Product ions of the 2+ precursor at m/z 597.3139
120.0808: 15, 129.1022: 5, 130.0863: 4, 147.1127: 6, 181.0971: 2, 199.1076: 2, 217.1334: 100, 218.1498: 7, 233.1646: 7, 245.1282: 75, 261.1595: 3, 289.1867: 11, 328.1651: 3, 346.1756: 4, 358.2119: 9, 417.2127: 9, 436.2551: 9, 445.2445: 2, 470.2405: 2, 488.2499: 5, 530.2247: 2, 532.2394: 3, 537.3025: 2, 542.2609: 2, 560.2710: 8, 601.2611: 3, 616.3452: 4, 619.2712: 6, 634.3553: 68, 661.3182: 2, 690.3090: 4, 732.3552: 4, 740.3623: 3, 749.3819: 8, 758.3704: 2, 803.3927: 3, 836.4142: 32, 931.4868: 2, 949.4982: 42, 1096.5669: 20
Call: PFLSDPTFAAK
Confidence: 0.99
Molecular formula: C57H84N12O16 | Calculated mass: 1192.6128 Da | Precursor mass error: +0.4 ppm | Matched intensity: 95% | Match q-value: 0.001 | Protein match: Molecular co-chaperone STI1 (A0A0F7SZ19) | Protein positions: 151-161 | Species: Phaffia rhodozyma | Peptide ends: one end was not made by the enzyme | Order not shown by the fragments: none
Peak labels: 147.1127 = y1 | 218.1498 = y2 | 289.1867 = y3 | 436.2551 = y4 | 537.3025 = y5 | 634.3553 = y6 | 749.3819 = y7 | 836.4142 = y8 | 949.4982 = y9 | 1096.5669 = y10 | 245.1282 = b2 | 358.2119 = b3 | 445.2445 = b4 | 560.2710 = b5 | 758.3704 = b7 | 129.1022 = y1-H2O | 130.0863 = y1-NH3 | 616.3452 = y6-H2O | 732.3552 = y7-NH3 | 931.4868 = y9-H2O | 542.2609 = b5-H2O | 740.3623 = b7-H2O | 217.1334 = a2 | 181.0971 = internal PT-H2O | 199.1076 = internal PT | 233.1646 = internal FL-CO | 261.1595 = internal FL | 328.1651 = internal PTF-H2O | 346.1756 = internal PTF | 417.2127 = internal PTFA | 488.2499 = internal PTFAA | 120.0808 = Imm-F

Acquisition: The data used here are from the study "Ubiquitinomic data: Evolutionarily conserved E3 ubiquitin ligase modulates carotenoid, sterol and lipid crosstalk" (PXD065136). Sample origin: Phaffia rhodozyma. Peptides were produced with trypsin as the protease. Precursors were fragmented using HCD; instrument: Q Exactive HF-X.